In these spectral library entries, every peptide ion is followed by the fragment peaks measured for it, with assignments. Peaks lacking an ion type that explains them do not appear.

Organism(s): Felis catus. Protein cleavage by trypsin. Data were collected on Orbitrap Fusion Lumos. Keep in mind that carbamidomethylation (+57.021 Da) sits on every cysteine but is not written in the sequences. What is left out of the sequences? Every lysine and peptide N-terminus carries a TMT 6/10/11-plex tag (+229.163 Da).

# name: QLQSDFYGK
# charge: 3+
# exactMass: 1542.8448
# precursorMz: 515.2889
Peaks
120.0803  58 Imm-F
136.0751  72 Imm-Y
230.1694  59 whole tag
358.2275  24 b1
376.2747  69 y1
416.2698  11 y2-NH3
433.2961  100 y2
471.3107  30 b2
596.3588  46 y3
599.3693  19 b3
801.4277  81 b5
948.4947  20 b6
Confidence: high, 99%

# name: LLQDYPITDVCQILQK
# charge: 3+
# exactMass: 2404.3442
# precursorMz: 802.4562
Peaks
136.0750  21 Imm-Y
230.1692  75 whole tag
376.2745  63 y1
504.3325  50 y2
617.4162  67 y3
699.4218  82 b4
730.4996  23 y4
862.4838  100 b5
1018.5850  21 y6
1288.6919  32 b9
Confidence: high, 99%